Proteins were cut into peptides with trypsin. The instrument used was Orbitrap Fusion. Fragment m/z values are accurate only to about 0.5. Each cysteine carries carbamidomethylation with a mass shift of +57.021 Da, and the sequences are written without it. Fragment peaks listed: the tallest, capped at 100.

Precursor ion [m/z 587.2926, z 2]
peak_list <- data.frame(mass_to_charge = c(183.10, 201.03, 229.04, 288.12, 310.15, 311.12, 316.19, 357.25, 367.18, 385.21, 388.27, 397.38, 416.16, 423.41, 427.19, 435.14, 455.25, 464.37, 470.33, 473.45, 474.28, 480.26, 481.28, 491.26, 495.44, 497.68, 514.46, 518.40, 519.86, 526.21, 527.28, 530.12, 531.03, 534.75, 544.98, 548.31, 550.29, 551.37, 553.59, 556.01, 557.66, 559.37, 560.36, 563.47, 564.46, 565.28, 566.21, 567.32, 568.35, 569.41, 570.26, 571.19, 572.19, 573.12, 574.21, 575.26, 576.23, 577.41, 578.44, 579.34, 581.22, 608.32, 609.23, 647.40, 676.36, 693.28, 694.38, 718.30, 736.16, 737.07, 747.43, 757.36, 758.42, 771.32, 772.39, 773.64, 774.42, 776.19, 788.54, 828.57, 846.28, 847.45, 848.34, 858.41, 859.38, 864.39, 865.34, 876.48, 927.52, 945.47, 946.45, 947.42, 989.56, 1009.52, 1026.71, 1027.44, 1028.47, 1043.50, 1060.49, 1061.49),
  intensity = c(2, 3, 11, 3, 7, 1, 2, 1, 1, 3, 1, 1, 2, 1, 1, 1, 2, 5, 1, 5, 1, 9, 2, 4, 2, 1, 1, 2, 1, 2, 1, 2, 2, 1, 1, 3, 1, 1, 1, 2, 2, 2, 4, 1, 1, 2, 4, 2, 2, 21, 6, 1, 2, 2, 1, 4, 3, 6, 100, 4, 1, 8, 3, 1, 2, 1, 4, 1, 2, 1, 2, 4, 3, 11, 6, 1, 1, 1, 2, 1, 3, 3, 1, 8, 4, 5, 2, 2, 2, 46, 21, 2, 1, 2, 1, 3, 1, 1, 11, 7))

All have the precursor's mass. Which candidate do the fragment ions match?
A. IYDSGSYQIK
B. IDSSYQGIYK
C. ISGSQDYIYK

IDSSYQGIYK (B).

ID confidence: confident
Fragment matches: 201.03 -> a2, 229.04 -> b2, 288.12 -> a3, 310.15 -> y2, 316.19 -> b3, 385.21 -> b4-H2O, 480.26 -> y4, 481.28 -> y4 13C, 548.31 -> b5-H2O, 566.21 -> b5, 567.32 -> b5 13C, 578.44 -> precursor-H2O^2, 608.32 -> y5, 609.23 -> y5 13C, 694.38 -> b6, 771.32 -> y6, 772.39 -> y6 13C, 846.28 -> b8-H2O, 858.41 -> y7, 859.38 -> y7 13C, 864.39 -> b8, 865.34 -> b8 13C, 945.47 -> y8, 946.45 -> y8 13C, 1009.52 -> b9-H2O, 1027.44 -> b9, 1028.47 -> b9 13C, 1060.49 -> y9, 1061.49 -> y9 13C